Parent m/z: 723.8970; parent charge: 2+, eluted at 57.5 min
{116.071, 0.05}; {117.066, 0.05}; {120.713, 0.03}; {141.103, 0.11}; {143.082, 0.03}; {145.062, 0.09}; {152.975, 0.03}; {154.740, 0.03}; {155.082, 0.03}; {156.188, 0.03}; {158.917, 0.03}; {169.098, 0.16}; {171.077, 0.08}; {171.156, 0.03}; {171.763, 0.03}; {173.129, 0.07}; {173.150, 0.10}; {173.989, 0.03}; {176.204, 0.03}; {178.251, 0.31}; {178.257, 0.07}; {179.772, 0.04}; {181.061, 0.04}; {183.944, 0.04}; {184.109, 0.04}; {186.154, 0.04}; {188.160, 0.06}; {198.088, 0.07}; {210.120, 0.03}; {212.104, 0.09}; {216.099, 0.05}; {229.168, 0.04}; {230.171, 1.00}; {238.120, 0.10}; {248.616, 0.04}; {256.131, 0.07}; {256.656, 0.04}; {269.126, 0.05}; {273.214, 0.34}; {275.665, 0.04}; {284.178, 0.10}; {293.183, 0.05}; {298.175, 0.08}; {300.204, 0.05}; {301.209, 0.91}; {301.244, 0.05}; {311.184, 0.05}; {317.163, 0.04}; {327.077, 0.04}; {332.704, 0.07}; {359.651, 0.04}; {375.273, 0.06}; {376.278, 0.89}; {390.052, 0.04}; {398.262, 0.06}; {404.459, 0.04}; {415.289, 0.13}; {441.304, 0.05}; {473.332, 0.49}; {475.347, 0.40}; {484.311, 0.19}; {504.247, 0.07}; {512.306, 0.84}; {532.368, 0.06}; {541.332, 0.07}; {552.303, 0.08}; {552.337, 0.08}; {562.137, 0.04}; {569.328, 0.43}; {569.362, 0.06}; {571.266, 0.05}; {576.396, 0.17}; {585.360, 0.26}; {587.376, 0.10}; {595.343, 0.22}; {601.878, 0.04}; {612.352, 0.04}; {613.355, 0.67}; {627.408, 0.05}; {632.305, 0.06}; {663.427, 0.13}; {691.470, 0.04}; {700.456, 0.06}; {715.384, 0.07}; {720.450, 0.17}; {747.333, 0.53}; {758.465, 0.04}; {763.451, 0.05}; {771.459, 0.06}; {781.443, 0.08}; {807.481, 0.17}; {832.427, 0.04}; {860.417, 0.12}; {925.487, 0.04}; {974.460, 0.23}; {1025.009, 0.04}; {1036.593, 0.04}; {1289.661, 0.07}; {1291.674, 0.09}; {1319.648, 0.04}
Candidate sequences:
1) (tmt)-C(cam)NQDINPK(tmt) | 0.99
Modified residues: a TMT 6/10/11-plex tag on the N-terminus, carbamidomethylation on C1 and a TMT 6/10/11-plex tag on K8; Share of listed intensity explained: 29%; Bond coverage: 6 of 7; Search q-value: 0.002; Protein: GHMP kinase (Dhaf_1308, B8G246); Location: 232-239; Precursor neutral mass: 1445.779 Da; Residues the ladder does not order: C1-N2
Matched peaks: {"230.171": "cleaved tag", "376.278": "y1", "473.332": "y2", "504.247": "b2", "569.362": "y3-H2O", "587.376": "y3", "632.305": "b3", "700.456": "y4", "715.384": "precursor-NH3²⁺", "747.333": "b4", "832.427": "a5", "860.417": "b5", "974.460": "b6"}

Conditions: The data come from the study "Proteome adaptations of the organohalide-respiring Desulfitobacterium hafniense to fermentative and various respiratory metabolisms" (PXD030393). Taxon: Desulfitobacterium hafniense DCB-2. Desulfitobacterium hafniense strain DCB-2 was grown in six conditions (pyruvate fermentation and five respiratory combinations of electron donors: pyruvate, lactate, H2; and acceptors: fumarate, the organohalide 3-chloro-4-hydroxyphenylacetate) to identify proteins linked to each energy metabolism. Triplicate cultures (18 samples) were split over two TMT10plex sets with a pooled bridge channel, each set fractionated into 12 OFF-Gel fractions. The sample: strain: DCB-2; material: cells; extract: OFF-Gel peptide fraction; fraction: 06. The protease used was trypsin. Peptides were fragmented with HCD and the spectra were recorded on Orbitrap Fusion Lumos.